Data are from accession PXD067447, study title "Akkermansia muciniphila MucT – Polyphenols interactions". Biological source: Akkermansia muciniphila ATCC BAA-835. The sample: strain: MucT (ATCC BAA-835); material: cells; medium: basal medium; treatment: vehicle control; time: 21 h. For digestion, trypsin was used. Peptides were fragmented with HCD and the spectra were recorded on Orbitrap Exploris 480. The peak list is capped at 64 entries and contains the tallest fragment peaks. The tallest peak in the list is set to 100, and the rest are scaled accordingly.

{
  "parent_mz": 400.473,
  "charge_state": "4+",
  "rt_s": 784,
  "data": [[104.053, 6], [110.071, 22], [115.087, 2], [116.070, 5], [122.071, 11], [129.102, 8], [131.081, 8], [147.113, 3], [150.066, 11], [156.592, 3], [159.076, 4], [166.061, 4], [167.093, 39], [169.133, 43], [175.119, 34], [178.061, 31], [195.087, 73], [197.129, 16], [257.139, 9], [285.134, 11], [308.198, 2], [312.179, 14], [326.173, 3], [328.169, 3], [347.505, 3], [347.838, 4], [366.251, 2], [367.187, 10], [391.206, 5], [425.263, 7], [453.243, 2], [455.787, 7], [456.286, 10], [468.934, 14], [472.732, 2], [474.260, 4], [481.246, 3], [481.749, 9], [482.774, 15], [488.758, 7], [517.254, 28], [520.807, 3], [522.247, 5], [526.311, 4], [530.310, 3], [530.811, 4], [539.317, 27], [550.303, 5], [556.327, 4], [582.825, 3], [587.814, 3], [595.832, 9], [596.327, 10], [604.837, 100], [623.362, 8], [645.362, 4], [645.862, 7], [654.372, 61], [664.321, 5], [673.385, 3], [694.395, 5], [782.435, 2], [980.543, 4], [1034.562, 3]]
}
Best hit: GHPVMLNRAPTLHR
Match probability: 99%
Calculated monoisotopic mass: 1597.8623 Da | Matched intensity: 71% | Precursor neutral mass: 1597.863 Da | Order not shown by the fragments: G1-H2, N7-R8
Matched peaks:
immonium M	104.05
immonium H	110.07
y2^2	156.59
a2	167.09
int(PV-28)	169.13
y1	175.12
b2	195.09
int(PV)	197.13
y2	312.18
b9^3	326.17
int(PVM)	328.17
b4	391.21
y3	425.26
b8^2	453.24
y12^3	468.93
y8-17^2	474.26
y8^2	482.77
b9^2	488.76
b5	522.25
y4	526.31
y9-18^2	530.31
y9-17^2	530.81
y9^2	539.32
b11^2	587.81
y10-18^2	595.83
y10-17^2	596.33
y10^2	604.84
y5	623.36
y11-18^2	645.36
y11-17^2	645.86
y11^2	654.37
y6	694.40